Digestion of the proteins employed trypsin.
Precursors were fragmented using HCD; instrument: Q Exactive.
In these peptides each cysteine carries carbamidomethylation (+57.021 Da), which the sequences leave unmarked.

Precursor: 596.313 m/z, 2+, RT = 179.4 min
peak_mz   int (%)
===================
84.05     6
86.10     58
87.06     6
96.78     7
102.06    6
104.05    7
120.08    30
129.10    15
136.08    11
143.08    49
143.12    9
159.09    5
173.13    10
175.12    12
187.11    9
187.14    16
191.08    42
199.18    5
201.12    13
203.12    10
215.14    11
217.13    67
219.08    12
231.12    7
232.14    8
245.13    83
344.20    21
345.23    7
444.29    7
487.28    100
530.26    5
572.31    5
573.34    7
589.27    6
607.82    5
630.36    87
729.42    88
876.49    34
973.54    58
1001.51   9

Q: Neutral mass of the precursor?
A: Result 1190.611 Da; calc: (m/z − 1.00728) × 2.

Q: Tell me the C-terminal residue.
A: Arginine (R)

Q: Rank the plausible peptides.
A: SMPFVGEVLGR
Reliability: 0.99
Other possibilities: none close

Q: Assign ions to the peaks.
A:
- immonium E-H2O, 84.05
- immonium L/I, 86.10
- immonium E, 102.06
- immonium M, 104.05
- immonium F, 120.08
- y1, 175.12
- a2, 191.08
- int PF-CO, 217.13
- b2, 219.08
- y2, 232.14
- int PF, 245.13
- int PFV, 344.20
- y4, 444.29
- y9^2, 487.28
- int PFVGE, 530.26
- y5, 573.34
- y6, 630.36
- y7, 729.42
- y8, 876.49
- y9, 973.54

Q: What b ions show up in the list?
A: b2.

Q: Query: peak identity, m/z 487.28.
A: The ion y9^2 accounts for m/z 487.28: the last 9 residues (PFVGEVLGR), charge 2+.

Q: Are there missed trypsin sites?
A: No, none.